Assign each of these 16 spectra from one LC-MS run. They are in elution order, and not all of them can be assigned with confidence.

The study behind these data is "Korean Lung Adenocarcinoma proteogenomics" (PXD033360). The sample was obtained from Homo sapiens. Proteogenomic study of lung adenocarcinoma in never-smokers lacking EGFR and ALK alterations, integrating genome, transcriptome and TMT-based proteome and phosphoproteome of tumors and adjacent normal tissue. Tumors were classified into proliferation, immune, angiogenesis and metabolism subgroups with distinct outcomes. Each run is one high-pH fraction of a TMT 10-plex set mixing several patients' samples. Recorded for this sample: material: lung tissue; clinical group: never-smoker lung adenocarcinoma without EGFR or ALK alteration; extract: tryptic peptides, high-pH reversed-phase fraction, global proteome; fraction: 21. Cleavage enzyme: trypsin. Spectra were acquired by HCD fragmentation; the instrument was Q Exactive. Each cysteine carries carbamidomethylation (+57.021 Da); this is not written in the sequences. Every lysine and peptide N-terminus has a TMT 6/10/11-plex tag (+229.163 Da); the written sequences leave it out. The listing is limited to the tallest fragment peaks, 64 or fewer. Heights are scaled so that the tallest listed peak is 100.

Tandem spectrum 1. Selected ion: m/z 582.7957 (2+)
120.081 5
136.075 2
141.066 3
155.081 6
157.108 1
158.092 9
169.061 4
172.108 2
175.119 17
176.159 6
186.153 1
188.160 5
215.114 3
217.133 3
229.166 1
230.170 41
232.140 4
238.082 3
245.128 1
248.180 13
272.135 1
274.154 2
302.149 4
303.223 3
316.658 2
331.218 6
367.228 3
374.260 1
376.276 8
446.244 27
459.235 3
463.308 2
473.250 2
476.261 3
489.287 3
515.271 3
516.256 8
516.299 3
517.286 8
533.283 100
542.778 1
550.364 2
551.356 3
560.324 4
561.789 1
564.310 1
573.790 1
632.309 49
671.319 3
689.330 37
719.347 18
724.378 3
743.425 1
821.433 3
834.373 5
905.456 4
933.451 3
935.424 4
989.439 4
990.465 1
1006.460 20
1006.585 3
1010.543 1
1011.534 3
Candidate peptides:
#1 TDADGPFGR, 99%
Assigned peaks:
ion	m/z
immonium F	120.081
internal-GP	155.081
y1-H2O	157.108
y1-NH3	158.092
y1	175.119
y2-NH3	215.114
internal-PF-CO	217.133
whole tag	230.170
y2	232.140
internal-PF	245.128
internal-GPF	302.149
a1	303.223
b1	331.218
b2	446.244
y4-NH3	459.235
y4	476.261
a3	489.287
y5-NH3	516.256
b3	517.286
y5	533.283
parent-H2O^2	573.790
b4	632.309
b5-H2O	671.319
b5	689.330
y7	719.347
y8	834.373
a7	905.456
b7	933.451
b8	990.465

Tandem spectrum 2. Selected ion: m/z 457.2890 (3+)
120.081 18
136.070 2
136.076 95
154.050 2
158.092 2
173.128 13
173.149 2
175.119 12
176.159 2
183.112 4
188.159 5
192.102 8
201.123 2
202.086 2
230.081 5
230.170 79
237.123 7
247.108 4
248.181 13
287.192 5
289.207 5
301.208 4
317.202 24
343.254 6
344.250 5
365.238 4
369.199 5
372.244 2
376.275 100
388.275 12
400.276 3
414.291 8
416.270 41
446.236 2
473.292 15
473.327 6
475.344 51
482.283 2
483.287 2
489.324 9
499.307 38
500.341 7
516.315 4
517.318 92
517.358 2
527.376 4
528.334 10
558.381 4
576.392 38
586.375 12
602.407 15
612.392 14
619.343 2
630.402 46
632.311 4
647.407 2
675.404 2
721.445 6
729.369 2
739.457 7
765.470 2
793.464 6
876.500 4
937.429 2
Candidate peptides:
#1 SVTLYTVK via the M+1 peak, 99%
Assigned peaks:
ion	m/z
immonium Y	136.076
internal-VT-CO	173.128
internal-VT-H2O	183.112
internal-VT	201.123
whole tag	230.170
a1	289.207
b1	317.202
y1	376.275
a2	388.275
b2	416.270
y2	475.344
a3	489.324
b3-H2O	499.307
b3	517.318
y3-H2O	558.381
y3	576.392
a4	602.407
b4-H2O	612.392
b4	630.402
y4-H2O	721.445
y4	739.457
a5	765.470
b5	793.464
b6-H2O	876.500

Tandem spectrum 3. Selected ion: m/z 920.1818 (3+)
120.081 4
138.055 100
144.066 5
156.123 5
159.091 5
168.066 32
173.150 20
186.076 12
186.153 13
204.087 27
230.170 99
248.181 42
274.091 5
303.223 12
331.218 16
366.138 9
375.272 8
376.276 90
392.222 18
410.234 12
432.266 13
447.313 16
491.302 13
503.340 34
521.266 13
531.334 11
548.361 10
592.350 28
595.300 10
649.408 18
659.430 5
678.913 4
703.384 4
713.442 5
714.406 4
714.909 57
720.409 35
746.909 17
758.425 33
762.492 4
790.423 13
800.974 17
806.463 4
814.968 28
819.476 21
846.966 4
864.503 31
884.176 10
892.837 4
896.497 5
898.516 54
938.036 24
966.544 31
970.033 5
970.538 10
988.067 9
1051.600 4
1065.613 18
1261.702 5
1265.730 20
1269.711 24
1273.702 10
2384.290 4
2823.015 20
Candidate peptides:
#1 TTVM[Oxidation]VKNEDSLVFVQTDK via the M+1 peak, 99%
Assigned peaks:
ion	m/z
immonium F	120.081
whole tag	230.170
a1	303.223
b1	331.218
y1	376.276
b2	432.266
y2	491.302
a3	503.340
b3	531.334
y3	592.350
y4-NH3	703.384
b5-CH4SO	713.442
y4	720.409
b9^2	746.909
b10^2	790.423
y5	819.476
b11^2	846.966
b12^2	896.497
parent-CH4SO^3	898.516
y6	966.544
b13^2	970.033
b13^2 13C	970.538
y7	1065.613
y9	1265.730

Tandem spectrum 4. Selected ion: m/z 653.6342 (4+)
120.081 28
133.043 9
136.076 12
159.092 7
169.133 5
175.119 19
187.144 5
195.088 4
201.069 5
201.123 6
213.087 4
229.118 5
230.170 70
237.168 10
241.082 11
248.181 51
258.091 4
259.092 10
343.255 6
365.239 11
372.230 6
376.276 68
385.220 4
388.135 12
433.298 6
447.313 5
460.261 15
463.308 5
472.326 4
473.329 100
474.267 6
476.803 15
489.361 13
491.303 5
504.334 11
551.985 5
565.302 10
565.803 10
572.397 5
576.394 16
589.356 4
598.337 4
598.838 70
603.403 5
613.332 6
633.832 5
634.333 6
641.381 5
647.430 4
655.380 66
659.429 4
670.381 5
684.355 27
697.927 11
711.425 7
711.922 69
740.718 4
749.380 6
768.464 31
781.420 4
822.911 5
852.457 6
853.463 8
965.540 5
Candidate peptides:
#1 KLHDEDLLLVEGMSVPK via the M+1 peak, 98%
Assigned peaks:
ion	m/z
internal-DL-CO	201.123
internal-DL	229.118
whole tag	230.170
y2^2	237.168
y1	376.276
y2	473.329
b4^2	476.803
y3	572.397
b6^2	598.838
b7^2	655.380
y4	659.429
b8^2	711.922
b9^2	768.464

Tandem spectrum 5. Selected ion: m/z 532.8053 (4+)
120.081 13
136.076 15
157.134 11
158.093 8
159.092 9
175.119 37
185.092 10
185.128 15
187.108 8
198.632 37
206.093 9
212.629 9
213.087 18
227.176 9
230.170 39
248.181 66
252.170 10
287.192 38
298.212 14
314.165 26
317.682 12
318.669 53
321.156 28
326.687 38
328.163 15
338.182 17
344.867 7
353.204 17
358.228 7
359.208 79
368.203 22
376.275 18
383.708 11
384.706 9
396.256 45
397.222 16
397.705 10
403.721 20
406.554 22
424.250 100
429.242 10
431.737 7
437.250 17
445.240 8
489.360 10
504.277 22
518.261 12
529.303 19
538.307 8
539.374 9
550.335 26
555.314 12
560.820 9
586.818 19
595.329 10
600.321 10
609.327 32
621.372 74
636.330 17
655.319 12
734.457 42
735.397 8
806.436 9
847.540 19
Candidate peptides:
#1 GHPDVATM[Oxidation]LNILALVYR, 90%
Assigned peaks:
ion	m/z
immonium Y	136.076
internal-LA-CO	157.134
y1-NH3	158.093
y1	175.119
internal-PD-CO	185.092
internal-LA	185.128
b2^2	212.629
internal-PD	213.087
internal-IL	227.176
whole tag	230.170
b1	287.192
internal-ILA	298.212
b4^2	318.669
y2-NH3	321.156
y2	338.182
b5^2	368.203
a2	396.256
b6^2	403.721
b2	424.250
y3	437.250
b7-H2O^2	445.240
y4	550.335
y5	621.372
b4	636.330
y6	734.457
b5	735.397
b6	806.436
y7	847.540

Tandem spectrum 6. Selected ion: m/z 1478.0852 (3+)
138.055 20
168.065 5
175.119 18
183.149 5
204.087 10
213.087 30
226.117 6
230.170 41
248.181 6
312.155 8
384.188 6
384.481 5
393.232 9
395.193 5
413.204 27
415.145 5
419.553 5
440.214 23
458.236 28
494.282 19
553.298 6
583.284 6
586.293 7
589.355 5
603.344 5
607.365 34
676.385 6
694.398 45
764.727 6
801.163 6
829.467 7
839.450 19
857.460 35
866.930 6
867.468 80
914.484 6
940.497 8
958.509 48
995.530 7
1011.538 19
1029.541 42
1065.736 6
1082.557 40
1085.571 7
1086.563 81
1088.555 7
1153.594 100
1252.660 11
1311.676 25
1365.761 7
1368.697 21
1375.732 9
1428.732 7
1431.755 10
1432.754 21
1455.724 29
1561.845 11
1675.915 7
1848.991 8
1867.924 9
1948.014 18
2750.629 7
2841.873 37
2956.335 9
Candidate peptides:
#1 YTLSYTAGPQGSPLSDPDVQITGNNIM[Oxidation]LVASQPALQGPER via the M+1 peak, 80%
#2 YTLSYTAGPQGSPLSDP[Oxidation]DVQITGNNIMLVASQPALQGPER via the M+1 peak, 10%
Same sequence; the site is what is uncertain.
Assigned peaks for the leading candidate:
ion	m/z
y1	175.119
internal-DP	213.087
internal-PQ	226.117
whole tag	230.170
internal-PDV	312.155
y3-NH3	384.188
b1	393.232
internal-PLSD	413.204
internal-SDPD	415.145
internal-PDVQ	440.214
y4	458.236
b2	494.282
internal-PDVQI	553.298
y5	586.293
b3-H2O	589.355
b3	607.365
b4-H2O	676.385
b4	694.398
a5	829.467
b5-H2O	839.450
b5	857.460
y8	867.468
b6-H2O	940.497
b6	958.509
y9	995.530
b7-H2O	1011.538
b7	1029.541
y10	1082.557
b8	1086.563
y11	1153.594
y12	1252.660
b10	1311.676
y13	1365.761
b11	1368.697
b12	1455.724
y16-CH4SO	1675.915
b16	1867.924
y19-CH4SO	1948.014

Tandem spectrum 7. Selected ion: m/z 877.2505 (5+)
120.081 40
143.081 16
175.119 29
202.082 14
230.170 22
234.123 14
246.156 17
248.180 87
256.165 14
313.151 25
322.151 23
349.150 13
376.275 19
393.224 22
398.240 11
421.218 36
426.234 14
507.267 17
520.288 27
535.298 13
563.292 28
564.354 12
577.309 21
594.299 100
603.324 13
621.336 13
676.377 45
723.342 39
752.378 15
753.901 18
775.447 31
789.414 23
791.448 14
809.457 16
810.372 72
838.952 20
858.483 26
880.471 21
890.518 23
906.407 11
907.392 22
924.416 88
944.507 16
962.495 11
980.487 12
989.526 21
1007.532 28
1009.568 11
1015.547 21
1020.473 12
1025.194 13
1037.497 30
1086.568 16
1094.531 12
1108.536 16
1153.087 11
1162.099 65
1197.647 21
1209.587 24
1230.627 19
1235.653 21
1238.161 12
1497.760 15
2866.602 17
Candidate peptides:
#1 AALPSHVVTMLDNFPTNLHPMSQLSAAVTALNSESNFAR via the M+1 peak, 70%
#2 AALPSHVVTMLDNFPTN[Deamidated]LHPMSQLSAAVTALNSESNFAR, 10%
#3 AALPSHVVTMLDN[Deamidated]FPTNLHPMSQLSAAVTALNSESNFAR, 10%
The extra dalton could be deamidation or an isotope peak.
Assigned peaks for the leading candidate:
ion	m/z
immonium F	120.081
y1	175.119
whole tag	230.170
y2	246.156
internal-PTN	313.151
internal-PSH	322.151
internal-SNF	349.150
y3	393.224
internal-PSHV	421.218
internal-PTNL	426.234
y4	507.267
internal-PSHVV	520.288
internal-PTNLH	563.292
y5	594.299
internal-PSHVVT	621.336
y6	723.342
y7	810.372
y8-H2O	906.407
y8-NH3	907.392
y8	924.416
y9-NH3	1020.473
b27^3	1025.194
y9	1037.497
y10	1108.536
y11	1209.587

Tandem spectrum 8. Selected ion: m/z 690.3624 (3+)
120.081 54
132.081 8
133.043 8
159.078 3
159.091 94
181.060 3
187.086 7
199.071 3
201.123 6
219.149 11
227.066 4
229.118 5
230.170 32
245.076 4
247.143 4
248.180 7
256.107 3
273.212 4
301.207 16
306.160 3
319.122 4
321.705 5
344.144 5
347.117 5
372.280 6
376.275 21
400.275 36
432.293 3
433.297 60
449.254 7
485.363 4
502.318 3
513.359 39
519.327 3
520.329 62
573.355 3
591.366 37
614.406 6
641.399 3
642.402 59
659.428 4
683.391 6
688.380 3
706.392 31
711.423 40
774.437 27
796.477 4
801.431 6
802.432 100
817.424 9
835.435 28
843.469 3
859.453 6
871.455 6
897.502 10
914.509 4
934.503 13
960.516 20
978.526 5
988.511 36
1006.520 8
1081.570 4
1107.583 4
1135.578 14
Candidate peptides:
#1 AVIECWFVEDASGK, 99%
Assigned peaks:
ion	m/z
immonium F	120.081
immonium C(cam)	133.043
internal-AS	159.078
immonium W	159.091
internal-VE-CO	201.123
internal-FV-CO	219.149
internal-ED-H2O	227.066
internal-VE	229.118
whole tag	230.170
internal-ED	245.076
internal-FV	247.143
a1	273.212
b1	301.207
internal-CW-CO	319.122
internal-VED	344.144
internal-CW	347.117
a2	372.280
y1	376.275
b2	400.275
y2	433.297
a3	485.363
y3-H2O	502.318
b3	513.359
y3	520.329
y4-H2O	573.355
y4	591.366
a4	614.406
b4	642.402
y5-H2O	688.380
y5	706.392
a5	774.437
b5	802.432
y6-H2O	817.424
y6	835.435
y7	934.503
a6	960.516
b6	988.511
y8	1081.570
a7	1107.583
b7	1135.578

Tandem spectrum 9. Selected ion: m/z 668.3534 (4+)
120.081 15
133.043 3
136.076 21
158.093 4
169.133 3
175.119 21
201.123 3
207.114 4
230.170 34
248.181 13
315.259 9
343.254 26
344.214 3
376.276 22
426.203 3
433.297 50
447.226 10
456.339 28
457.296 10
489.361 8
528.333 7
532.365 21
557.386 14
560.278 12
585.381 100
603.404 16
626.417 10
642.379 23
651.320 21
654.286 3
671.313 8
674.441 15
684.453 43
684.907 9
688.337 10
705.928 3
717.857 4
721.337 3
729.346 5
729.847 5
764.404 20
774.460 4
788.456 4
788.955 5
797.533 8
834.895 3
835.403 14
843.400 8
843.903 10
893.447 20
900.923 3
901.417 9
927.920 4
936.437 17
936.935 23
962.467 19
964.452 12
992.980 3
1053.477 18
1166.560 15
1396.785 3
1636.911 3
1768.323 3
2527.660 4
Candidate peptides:
#1 LLEVLADLDRAHEEFQQQER via the M+2 peak, 99%
Assigned peaks:
ion	m/z
immonium F	120.081
y1-NH3	158.093
y1	175.119
whole tag	230.170
a1	315.259
b1	343.254
b2	456.339
a3	557.386
y4	560.278
b3	585.381
y5-NH3	671.313
b4	684.453
y5	688.337
y11^2	729.346
y11^2 13C	729.847
b12^2	788.456
b12^2 13C	788.955
b5	797.533
y13-NH3^2	834.895
y6	835.403
y13^2	843.400
y13^2 13C	843.903
y14^2	900.923
y14^2 13C	901.417
y15-NH3^2	927.920
y15^2	936.437
y15^2 13C	936.935
y7	964.452
y16^2	992.980

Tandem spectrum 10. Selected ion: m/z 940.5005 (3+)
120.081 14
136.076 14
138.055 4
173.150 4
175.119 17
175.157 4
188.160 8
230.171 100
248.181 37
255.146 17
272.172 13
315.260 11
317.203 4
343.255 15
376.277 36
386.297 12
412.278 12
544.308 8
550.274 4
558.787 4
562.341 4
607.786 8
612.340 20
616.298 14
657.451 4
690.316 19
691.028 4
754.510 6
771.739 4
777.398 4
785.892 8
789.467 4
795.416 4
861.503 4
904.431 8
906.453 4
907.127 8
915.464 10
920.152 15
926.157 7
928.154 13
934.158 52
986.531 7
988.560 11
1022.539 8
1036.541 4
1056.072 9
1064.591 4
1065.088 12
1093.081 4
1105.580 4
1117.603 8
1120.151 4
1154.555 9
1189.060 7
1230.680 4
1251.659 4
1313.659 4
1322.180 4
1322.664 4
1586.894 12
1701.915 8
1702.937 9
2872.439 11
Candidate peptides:
#1 SEEDRNRDLATALEQLLQAYPR via the M+2 peak, 90%
Assigned peaks:
ion	m/z
immonium Y	136.076
y1	175.119
whole tag	230.171
y2-NH3	255.146
y2	272.172
b1	317.203
b7-NH3^2	550.274
b7^2	558.787
b8-NH3^2	607.786
b8^2	616.298
b4	690.316
b12-NH3^2	785.892
b14-H2O^2	906.453
b14^2	915.464
parent-NH3^3	934.158
y17^2	986.531
y8	988.560
y18-NH3^2	1056.072
y18^2	1064.591
y18^2 13C	1065.088
y9	1117.603
y10	1230.680
b21^2	1322.180
y14	1586.894
y15	1701.915

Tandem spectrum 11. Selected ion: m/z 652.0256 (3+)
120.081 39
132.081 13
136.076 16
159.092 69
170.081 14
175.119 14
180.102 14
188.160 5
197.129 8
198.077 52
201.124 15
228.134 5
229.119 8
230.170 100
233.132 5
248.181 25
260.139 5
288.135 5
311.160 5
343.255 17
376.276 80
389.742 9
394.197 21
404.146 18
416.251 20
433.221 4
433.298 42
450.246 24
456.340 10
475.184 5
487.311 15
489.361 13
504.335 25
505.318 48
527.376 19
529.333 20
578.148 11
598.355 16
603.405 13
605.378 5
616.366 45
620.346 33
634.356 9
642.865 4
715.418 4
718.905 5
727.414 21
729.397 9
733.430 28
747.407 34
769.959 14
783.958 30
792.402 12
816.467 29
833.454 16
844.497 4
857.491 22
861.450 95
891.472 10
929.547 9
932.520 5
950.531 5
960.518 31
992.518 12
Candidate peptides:
#1 WLSMNVLM[Oxidation]LDEK via the M+1 peak, 99%
Assigned peaks:
ion	m/z
immonium W	159.092
internal-LS	201.124
internal-LD	229.119
whole tag	230.170
y1	376.276
b1	416.251
y2-H2O	487.311
y2	505.318
b2	529.333
b3-H2O	598.355
b3	616.366
y3	620.346
y4-H2O	715.418
b4-H2O	729.397
y4	733.430
b4	747.407
y5-CH4SO	816.467
a5	833.454
b5	861.450
y6-CH4SO	929.547
a6	932.520
b6	960.518

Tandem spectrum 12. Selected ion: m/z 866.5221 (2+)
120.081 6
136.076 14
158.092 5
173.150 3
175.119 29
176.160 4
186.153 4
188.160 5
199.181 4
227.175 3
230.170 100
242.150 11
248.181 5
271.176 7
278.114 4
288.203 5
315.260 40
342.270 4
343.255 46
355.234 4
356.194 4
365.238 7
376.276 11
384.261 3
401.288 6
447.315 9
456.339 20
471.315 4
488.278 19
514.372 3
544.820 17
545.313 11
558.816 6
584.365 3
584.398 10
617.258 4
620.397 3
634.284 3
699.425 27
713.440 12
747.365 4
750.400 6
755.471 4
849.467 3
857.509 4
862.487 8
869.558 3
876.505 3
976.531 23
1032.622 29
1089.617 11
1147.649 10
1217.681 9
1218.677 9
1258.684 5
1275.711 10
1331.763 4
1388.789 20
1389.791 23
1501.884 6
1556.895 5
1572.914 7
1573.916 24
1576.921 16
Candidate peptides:
#1 ILQDYNLQILLR via the M+1 peak, 99%
Assigned peaks:
ion	m/z
immonium Y	136.076
y1-NH3	158.092
y1	175.119
internal-IL-CO	199.181
internal-IL	227.175
whole tag	230.170
internal-LQ	242.150
y2-NH3	271.176
internal-YN	278.114
y2	288.203
a1	315.260
b1	343.255
internal-LQI	355.234
internal-NLQ	356.194
y3-NH3	384.261
y3	401.288
b2	456.339
y4	514.372
b3	584.398
b4	699.425
parent-NH3^2	857.509
b5	862.487
y7	869.558
b6	976.531
y8	1032.622
b7	1089.617
y9	1147.649
b8	1217.681
b8 13C	1218.677
y10-NH3	1258.684
y10	1275.711
y11	1388.789
y11 13C	1389.791

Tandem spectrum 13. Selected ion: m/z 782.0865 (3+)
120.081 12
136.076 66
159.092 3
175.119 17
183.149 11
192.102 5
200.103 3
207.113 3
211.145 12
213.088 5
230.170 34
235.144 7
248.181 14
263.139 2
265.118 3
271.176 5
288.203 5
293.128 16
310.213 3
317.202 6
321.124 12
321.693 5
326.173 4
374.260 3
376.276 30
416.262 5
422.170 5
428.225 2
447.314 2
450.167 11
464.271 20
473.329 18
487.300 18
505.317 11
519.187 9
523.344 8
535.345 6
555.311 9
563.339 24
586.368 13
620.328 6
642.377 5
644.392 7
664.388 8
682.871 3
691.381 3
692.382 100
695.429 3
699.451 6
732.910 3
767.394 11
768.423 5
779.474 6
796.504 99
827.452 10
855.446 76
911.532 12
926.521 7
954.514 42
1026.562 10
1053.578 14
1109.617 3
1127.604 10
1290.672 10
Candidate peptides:
#1 SFVEYVVYTDDPLVAQLR via the M+1 peak, 99%
Assigned peaks:
ion	m/z
immonium F	120.081
immonium Y	136.076
y1	175.119
internal-PL-CO	183.149
internal-AQ	200.103
internal-PL	211.145
internal-DP	213.088
whole tag	230.170
internal-YV-CO	235.144
internal-YV	263.139
internal-YT	265.118
y2-NH3	271.176
y2	288.203
internal-PLV	310.213
b1	317.202
internal-DPL	326.173
y3	416.262
b2	464.271
y4	487.300
a3	535.345
b3	563.339
y5	586.368
a4	664.388
b4	692.382
y6	699.451
y7-NH3	779.474
y7	796.504
a5	827.452
b5	855.446
y8	911.532
a6	926.521
b6	954.514
y9	1026.562
b7	1053.578
y10	1127.604
y11	1290.672

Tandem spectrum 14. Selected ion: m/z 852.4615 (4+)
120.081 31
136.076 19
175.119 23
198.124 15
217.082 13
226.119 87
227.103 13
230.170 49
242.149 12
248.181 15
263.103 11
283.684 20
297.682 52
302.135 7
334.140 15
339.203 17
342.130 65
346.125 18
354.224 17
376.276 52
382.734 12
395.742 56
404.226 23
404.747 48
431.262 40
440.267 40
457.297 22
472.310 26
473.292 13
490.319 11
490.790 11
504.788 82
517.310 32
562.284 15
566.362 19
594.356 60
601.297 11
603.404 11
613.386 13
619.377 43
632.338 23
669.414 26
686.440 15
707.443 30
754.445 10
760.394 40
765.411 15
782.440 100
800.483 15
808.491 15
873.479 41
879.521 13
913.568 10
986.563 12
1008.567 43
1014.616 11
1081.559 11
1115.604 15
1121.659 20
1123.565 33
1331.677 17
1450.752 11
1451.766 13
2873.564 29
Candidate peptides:
#1 LGGHITAEIPQIFDAVFECTLNM[Oxidation]INK via the M+1 peak, 80%
#2 LGGHITAEIP[Oxidation]QIFDAVFECTLNMINK via the M+1 peak, 5%
Same sequence; the site is what is uncertain.
Assigned peaks for the leading candidate:
ion	m/z
immonium F	120.081
whole tag	230.170
b4^2	297.682
internal-TAE	302.135
internal-FDA	334.140
internal-IPQ	339.203
b5^2	354.224
y1	376.276
b6-H2O^2	395.742
b6^2	404.747
b7-H2O^2	431.262
b7^2	440.267
b3	457.297
y2-H2O	472.310
y2-NH3	473.292
y2	490.319
b8^2	504.788
a4	566.362
b4	594.356
internal-PQIFD	601.297
y3	603.404
y4-CH4SO	686.440
b5	707.443
y5-CH4SO	800.483
b6	808.491
b7	879.521
y6-CH4SO	913.568
b8	1008.567
y7-CH4SO	1014.616
b9	1121.659
y10-CH4SO	1450.752
y10-CH4SO 13C	1451.766

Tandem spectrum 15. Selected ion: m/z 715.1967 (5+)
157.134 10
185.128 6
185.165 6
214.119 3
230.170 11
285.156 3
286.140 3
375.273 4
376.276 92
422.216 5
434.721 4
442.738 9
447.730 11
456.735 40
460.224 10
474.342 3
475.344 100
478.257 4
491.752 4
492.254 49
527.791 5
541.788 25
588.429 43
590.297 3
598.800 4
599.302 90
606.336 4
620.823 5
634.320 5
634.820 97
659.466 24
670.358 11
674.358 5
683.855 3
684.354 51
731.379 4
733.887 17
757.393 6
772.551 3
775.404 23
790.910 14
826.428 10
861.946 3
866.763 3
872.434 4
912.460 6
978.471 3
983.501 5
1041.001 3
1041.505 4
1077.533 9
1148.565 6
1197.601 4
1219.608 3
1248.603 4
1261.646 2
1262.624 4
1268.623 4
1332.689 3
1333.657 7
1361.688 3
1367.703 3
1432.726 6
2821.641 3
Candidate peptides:
#1 DDLTTHAVDAVVNAANEDLLHGGGLALALVK via the M+1 peak, 98%
Assigned peaks:
ion	m/z
internal-LA-CO	157.134
internal-LA	185.128
internal-VN	214.119
whole tag	230.170
internal-VNA	285.156
internal-AVD	286.140
y1	376.276
b6-H2O^2	447.730
b6^2	456.735
b2	460.224
y2	475.344
b7^2	492.254
b8^2	541.788
y3	588.429
b9-H2O^2	590.297
b9^2	599.302
b10^2	634.820
y4	659.466
b4	674.358
b11^2	684.354
b12^2	733.887
b5-H2O	757.393
y5	772.551
b5	775.404
b13^2	790.910
b14^2	826.428
b15^2	861.946
b24^3	872.434
b6	912.460
b7	983.501
b18^2	1041.001
b18^2 13C	1041.505
b9	1197.601
b10	1268.623
b11	1367.703

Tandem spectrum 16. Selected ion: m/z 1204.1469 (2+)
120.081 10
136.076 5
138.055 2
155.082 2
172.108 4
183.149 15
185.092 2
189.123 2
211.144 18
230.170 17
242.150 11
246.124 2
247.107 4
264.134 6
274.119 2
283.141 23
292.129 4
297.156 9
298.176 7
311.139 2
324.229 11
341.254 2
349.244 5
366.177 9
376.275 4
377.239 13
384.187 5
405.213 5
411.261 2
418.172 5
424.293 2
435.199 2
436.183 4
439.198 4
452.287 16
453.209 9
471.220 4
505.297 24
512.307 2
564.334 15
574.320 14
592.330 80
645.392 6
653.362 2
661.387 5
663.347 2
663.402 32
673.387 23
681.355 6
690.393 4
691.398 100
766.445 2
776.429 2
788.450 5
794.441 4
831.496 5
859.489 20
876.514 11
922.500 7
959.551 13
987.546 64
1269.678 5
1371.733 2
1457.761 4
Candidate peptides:
#1 FQSVPAQPGQTSPLLQYFGI, 99%
Assigned peaks:
ion	m/z
immonium F	120.081
immonium Y	136.076
internal-PG	155.082
internal-PL-CO	183.149
internal-SP	185.092
y2	189.123
internal-PL	211.144
whole tag	230.170
internal-LQ	242.150
internal-QY-CO	264.134
internal-QPG	283.141
internal-QY	292.129
internal-PAQ	297.156
internal-SPL	298.176
internal-YF	311.139
internal-PLL	324.229
a1	349.244
b1	377.239
internal-PGQT	384.187
internal-LQY	405.213
internal-SPLL	411.261
internal-QYF	439.198
internal-PLLQ	452.287
internal-PGQTS	471.220
b2	505.297
a3	564.334
b3-H2O	574.320
b3	592.330
a4	663.402
b4-H2O	673.387
b4	691.398
b5	788.450
a6	831.496
b6	859.489
a7	959.551
b7	987.546
b10	1269.678
b12	1457.761